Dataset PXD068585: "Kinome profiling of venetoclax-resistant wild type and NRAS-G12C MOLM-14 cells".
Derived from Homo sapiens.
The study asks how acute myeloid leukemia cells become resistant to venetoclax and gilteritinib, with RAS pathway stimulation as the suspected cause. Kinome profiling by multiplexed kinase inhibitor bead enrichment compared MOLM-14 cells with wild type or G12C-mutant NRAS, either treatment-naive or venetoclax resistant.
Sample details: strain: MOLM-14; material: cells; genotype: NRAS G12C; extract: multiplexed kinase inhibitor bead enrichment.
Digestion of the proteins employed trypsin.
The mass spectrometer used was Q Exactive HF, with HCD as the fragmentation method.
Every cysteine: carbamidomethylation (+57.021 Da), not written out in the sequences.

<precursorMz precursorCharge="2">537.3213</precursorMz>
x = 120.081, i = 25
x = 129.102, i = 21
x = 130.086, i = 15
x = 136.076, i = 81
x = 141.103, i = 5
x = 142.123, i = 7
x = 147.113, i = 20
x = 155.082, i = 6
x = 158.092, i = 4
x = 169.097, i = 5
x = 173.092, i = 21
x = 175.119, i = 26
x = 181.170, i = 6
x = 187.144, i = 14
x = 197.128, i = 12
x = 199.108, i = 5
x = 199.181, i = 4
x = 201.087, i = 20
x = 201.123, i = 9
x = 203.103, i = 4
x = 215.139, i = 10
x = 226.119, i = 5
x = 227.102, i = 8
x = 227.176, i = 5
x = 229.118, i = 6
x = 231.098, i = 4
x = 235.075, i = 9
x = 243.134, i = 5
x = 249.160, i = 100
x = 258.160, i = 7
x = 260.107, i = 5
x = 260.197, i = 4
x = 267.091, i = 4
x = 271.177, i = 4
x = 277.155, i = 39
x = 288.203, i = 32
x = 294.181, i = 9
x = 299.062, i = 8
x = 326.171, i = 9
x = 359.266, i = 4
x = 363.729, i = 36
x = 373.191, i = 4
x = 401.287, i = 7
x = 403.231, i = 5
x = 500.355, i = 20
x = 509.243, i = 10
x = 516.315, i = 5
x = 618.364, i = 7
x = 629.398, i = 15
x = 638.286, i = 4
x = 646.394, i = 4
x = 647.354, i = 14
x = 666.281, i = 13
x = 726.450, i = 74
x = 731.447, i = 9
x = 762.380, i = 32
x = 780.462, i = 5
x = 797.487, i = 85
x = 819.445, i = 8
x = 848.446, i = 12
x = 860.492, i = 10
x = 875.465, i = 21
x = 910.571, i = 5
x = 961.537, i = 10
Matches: {"YIAPEVLLR": "favoured", "YIAPEVILR": "outside chance"}
The sequence fits with Ile and with Leu.
Labelled peaks (top candidate): {"175.119": "y1", "288.203": "y2", "401.287": "y3", "500.355": "y4", "629.398": "y5", "726.450": "y6", "363.729": "y6^2", "797.487": "y7", "910.571": "y8", "277.155": "b2", "158.092": "y1-17", "271.177": "y2-17", "780.462": "y7-17", "249.160": "a2", "141.103": "int. AP-28", "169.097": "int. AP", "199.108": "int. PE-28", "199.181": "int. LL-28", "201.123": "int. EV-28", "227.102": "int. PE", "227.176": "int. LL", "229.118": "int. EV", "326.171": "int. PEV", "136.076": "imm(Y)"}